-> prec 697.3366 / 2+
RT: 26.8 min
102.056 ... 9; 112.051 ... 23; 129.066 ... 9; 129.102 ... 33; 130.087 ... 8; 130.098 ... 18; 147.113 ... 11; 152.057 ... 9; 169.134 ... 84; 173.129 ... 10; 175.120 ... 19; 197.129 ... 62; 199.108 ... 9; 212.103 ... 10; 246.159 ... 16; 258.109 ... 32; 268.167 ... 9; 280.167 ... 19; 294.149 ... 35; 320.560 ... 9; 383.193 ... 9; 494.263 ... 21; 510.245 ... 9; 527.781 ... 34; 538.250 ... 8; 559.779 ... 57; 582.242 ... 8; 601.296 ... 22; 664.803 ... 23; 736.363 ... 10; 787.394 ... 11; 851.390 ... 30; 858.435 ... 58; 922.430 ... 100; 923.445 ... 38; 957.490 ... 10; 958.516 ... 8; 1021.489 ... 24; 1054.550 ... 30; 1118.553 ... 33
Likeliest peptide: SSTPVADNQSIM(ox)K
Reliability: 99%
Mods: oxidation on M12 | Chemical formula: C56H96N16O23S | Theoretical neutral mass: 1392.6555 Da | Precursor error: +2.3 ppm | Intensity explained: 58% | Backbone bonds with an ion: 8 of 12 | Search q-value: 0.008 | Protein match: Enhanced level of genomic instability 1 (elg1, Q86BP6) | Precursor neutral mass: 1392.659 Da
Assignments:
y1-H2O 129.10
y1-NH3 130.09
y1 147.11
b3-H2O 258.11
PVA internal 268.17
y2 294.15
PVAD internal 383.19
y4 494.26
y10-CH4SO++ 527.78
y10++ 559.78
y11-H2O++ 601.30
y6 736.36
y7-CH4SO 787.39
y7 851.39
y8-CH4SO 858.44
y8 922.43
y9 1021.49
y10-CH4SO 1054.55
y10 1118.55

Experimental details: Origin (species): Drosophila melanogaster. Digestion protease: trypsin. Acquisition details: instrument Q Exactive, fragmentation HCD.